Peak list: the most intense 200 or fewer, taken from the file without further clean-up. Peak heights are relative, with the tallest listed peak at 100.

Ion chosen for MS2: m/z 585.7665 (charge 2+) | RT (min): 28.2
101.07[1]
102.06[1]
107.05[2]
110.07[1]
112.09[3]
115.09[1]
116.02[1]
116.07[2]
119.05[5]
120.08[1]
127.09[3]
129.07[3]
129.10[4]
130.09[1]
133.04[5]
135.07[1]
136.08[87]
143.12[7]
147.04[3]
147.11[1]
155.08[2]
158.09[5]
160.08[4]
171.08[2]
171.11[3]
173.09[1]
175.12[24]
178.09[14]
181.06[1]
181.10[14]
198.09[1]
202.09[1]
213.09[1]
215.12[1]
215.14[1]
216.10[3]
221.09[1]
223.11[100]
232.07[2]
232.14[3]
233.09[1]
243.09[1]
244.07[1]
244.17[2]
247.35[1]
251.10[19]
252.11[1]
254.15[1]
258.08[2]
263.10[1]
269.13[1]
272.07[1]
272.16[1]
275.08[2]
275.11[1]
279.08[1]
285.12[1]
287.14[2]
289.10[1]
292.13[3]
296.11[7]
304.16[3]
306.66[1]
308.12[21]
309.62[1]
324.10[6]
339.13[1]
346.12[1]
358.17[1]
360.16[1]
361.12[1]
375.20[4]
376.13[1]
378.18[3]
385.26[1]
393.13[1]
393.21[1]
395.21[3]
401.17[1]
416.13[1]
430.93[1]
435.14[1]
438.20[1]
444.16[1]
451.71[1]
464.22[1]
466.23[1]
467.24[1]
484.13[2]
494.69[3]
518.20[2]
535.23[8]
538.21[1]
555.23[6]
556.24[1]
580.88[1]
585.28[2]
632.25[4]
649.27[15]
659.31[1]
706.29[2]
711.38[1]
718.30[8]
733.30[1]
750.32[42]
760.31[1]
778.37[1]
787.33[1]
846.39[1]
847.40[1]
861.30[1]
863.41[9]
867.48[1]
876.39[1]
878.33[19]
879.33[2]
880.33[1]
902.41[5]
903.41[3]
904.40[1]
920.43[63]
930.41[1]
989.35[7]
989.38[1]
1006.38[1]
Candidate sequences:
1. SYGLTNC(cam)AER - confident, 99%
Modifications: carbamidomethylation on C7
Molecular formula: C47H75N15O18S
Calculated mass: 1169.5135 Da
Matched intensity: 70%
Neutral mass: 1169.518 Da
Order not shown by the fragments: S1-Y2
Assignments: 175.12 y1 | 304.16 y2 | 375.20 y3 | 535.23 y4 | 649.27 y5 | 750.32 y6 | 863.41 y7 | 920.43 y8 | 251.10 b2 | 308.12 b3 | 158.09 y1-NH3 | 287.14 y2-NH3 | 358.17 y3-NH3 | 518.20 y4-NH3 | 632.25 y5-NH3 | 733.30 y6-NH3 | 451.71 y8-H2O++ | 233.09 b2-H2O | 223.11 a2 | 143.12 GL-CO internal | 171.11 GL internal | 198.09 TN-H2O internal | 215.14 LT internal | 216.10 TN internal | 221.09 YG internal | 232.07 C(cam)A internal | 254.15 GLT-H2O internal | 272.16 GLT internal | 275.08 NC(cam) internal | 346.12 NC(cam)A internal | 361.12 C(cam)AE internal | 376.13 TNC(cam) internal | 102.06 imm E | 112.09 imm R-NH3 | 133.04 imm C(cam) | 136.08 imm Y | 252.11 b2 isotope

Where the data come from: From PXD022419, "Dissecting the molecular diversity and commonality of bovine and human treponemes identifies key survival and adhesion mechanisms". Sample details: material: cell pellet. Digestion: trypsin. MS/MS acquired on Q Exactive.